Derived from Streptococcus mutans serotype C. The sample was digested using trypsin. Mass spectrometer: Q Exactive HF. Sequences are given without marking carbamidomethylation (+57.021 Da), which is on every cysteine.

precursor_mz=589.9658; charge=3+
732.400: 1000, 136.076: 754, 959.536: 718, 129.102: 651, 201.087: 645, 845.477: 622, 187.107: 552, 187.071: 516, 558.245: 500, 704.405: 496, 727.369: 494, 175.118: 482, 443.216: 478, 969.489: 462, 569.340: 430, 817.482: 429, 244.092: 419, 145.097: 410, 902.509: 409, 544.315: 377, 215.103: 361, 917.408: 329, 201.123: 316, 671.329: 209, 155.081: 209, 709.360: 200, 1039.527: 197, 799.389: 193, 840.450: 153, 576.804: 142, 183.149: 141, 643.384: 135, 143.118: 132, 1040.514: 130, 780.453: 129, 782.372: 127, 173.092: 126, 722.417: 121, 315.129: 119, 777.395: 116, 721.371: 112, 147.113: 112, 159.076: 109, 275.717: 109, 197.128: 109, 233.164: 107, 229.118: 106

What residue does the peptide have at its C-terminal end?
R = arginine.

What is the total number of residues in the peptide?
14 residues long.

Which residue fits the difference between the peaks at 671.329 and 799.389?
It works out to 128.060, which fits glutamine (Q) (residue mass 128.059).

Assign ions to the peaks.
{"175.118": "y1 +R", "443.216": "y3 +MH", "558.245": "y4 +D", "671.329": "y5 +L", "799.389": "y6 +Q", "229.118": "b2 +EV", "727.369": "b6", "840.450": "b7 +L", "969.489": "b8 +E", "709.360": "b6-H2O", "201.123": "a2"}

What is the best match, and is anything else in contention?
- EVNRLDLEQLDMHR, 0.99

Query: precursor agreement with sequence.
Using the theoretical m/z of 589.9651, one obtains an error of +1.2 ppm.

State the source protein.
Thymidylate kinase (tmk, Q8DSU6), residues 155 to 168.